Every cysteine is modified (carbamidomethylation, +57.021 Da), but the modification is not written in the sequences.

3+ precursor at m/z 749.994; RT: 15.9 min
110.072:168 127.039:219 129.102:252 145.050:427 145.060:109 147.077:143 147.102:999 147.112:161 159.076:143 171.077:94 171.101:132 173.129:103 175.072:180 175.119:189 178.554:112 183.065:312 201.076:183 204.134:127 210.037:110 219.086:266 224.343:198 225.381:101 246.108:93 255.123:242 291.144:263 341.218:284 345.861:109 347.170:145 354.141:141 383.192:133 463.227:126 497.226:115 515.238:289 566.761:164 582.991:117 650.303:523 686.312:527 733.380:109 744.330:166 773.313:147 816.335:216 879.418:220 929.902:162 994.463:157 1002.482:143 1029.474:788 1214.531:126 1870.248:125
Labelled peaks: 175.12 y1; 463.23 y5; 744.33 y8; 1029.47 y11; 515.24 y11 2+; 1214.53 y13; 816.34 y18 2+; 929.90 y21 2+; 175.07 b2; 147.08 a2; 246.11 int. TSG; 110.07 imm(H)
Peptide: SSGSAGGLGGGMDNAPSTSGHGSSGR
P(correct): 0.90
Mods: none
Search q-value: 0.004

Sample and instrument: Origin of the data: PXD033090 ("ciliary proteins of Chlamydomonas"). Species sampled: Chlamydomonas reinhardtii. Conditions of this sample: strain: 21gr (CC-1690, mt+); genotype: wild type; material: cilia. Enzyme: trypsin. Instrument: Q Exactive HF, HCD.